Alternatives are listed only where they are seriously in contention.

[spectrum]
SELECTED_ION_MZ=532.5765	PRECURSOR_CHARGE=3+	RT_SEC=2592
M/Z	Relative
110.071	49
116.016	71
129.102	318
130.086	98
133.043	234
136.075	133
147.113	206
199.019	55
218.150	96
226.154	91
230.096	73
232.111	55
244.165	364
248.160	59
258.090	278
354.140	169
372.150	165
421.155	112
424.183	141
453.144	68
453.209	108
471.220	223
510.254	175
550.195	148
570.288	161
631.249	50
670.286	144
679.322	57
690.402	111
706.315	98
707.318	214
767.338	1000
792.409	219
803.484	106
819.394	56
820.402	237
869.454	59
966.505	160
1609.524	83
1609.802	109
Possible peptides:
#1 ENQVVC(+57.02)VPC(+57.02)YEAK (0.99)
Modifications: carbamidomethylation on C6 and carbamidomethylation on C9
Molecular formula: C67H106N18O23S2
Monoisotopic mass: 1594.7120 Da
Intensity explained: 62%
Neutral mass: 1594.708 Da
Stretches of unproven order: E1-Q3, C6-V7, Y10-E11
What each peak is: {"129.10": "y1-H2O", "130.09": "y1-NH3", "133.04": "C(cam) immonium", "136.08": "Y immonium", "147.11": "y1", "218.15": "y2", "230.10": "internal-PC(+57.02)-CO", "258.09": "internal-PC(+57.02)", "354.14": "b3-H2O", "372.15": "b3", "421.16": "internal-PC(+57.02)Y", "453.14": "internal-C(+57.02)YE", "453.21": "b4-H2O", "471.22": "b4", "510.25": "y4", "550.20": "internal-PC(+57.02)YE", "570.29": "b5", "670.29": "y5", "767.34": "y6"}

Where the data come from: This sample is of Schistosoma mansoni origin. Proteins were proteolysed with trypsin. The mass spectrometer used for acquisition was Q Exactive HF.